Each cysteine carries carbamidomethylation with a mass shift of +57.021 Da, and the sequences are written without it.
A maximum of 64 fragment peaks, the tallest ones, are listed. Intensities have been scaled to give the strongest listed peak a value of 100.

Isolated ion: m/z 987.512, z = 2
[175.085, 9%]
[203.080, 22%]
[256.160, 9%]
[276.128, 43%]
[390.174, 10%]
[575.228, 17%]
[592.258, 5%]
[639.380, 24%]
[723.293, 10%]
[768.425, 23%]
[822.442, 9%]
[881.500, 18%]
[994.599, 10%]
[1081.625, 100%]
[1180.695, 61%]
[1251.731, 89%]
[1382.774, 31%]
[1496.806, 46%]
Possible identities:
- AMFQNMAVSLIEHELIK [99%]
Mods: none | Chemical formula: C88H144N22O25S2 | Backbone bonds with an ion: 9 of 16 | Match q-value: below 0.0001 | Species: Pseudomonas putida
Peak annotations: 575.23 [b5-NH3], 592.26 [b5], 639.38 [y5], 723.29 [b6], 768.43 [y6], 881.50 [y7], 994.60 [y8], 1081.63 [y9], 1180.70 [y10], 1251.73 [y11], 1382.77 [y12], 1496.81 [y13]

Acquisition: Species: Pseudomonas putida KT2440. The peptides come from proteins digested with trypsin. Instrument: LTQ Orbitrap XL.